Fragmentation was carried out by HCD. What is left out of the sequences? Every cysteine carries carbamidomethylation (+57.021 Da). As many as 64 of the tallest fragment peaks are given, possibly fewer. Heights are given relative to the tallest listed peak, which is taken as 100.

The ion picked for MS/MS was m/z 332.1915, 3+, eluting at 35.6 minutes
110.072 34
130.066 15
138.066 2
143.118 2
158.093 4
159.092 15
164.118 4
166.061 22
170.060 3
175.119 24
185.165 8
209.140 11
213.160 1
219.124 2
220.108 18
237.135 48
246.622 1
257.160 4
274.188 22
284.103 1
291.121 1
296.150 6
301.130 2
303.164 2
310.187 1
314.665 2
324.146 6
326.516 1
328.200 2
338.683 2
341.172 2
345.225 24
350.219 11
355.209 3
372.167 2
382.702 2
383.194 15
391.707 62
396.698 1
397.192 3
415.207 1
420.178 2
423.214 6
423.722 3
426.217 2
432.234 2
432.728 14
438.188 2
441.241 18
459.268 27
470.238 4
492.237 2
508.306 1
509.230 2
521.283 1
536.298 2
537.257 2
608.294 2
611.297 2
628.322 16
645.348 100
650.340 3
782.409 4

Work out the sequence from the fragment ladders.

The precursor at m/z 332.1915 with charge 3+ has a neutral mass of 993.553 Da.

y series (read from the C-terminus; start 19.018, water plus a proton):
y1 175.119: +156.101 = R
y2 274.188: +99.069 = V
y3 345.225: +71.037 = A
y4 459.268: +114.043 = N
y5 645.348: +186.080 = W
y6 782.409: +137.061 = H
Remaining mass between the last y ion and MH+: 212.15 = a mass that would fit L/I + V

b series, read from the N-terminus, starting from a proton (1.007):
b2 213.160: +212.153 = a mass that would fit L/I + V
b3 350.219: +137.059 = H
b4 536.298: +186.079 = W
b5 650.340: +114.042 = N
MH+ - H2O - last b ion: 326.21 = a gap that this step does not resolve

Sequence with mass gaps: <212.153>HWNAVR.

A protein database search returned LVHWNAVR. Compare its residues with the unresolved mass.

LV accounts for the 212.153 gap (calc. 212.152).
Whole peptide: calculated 993.551 Da, measured 993.553.

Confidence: confident
Fragment annotation: 110.072 -> imm(H) | 158.093 -> y(1)-NH3+ | 159.092 -> imm(W) | 175.119 -> y(1)+ | 185.165 -> a(2)+ | 209.140 -> int(VH-CO) | 213.160 -> b(2)+ | 237.135 -> int(VH) | 257.160 -> y(2)-NH3+ | 274.188 -> y(2)+ | 296.150 -> int(HW-CO) | 301.130 -> int(WN) | 314.665 -> y(5)-NH3++ | 324.146 -> int(HW) | 326.516 -> prec-NH3+++ | 328.200 -> y(3)-NH3+ | 345.225 -> y(3)+ | 350.219 -> b(3)+ | 372.167 -> int(WNA) | 383.194 -> y(6)-NH3++ | 391.707 -> y(6)++ | 423.214 -> int(VHW) | 432.728 -> y(7)-NH3++ | 438.188 -> int(HWN) | 441.241 -> y(7)++ | 459.268 -> y(4)+ | 508.306 -> a(4)+ | 536.298 -> b(4)+ | 537.257 -> int(VHWN) | 628.322 -> y(5)-NH3+ | 645.348 -> y(5)+ | 650.340 -> b(5)+ | 782.409 -> y(6)+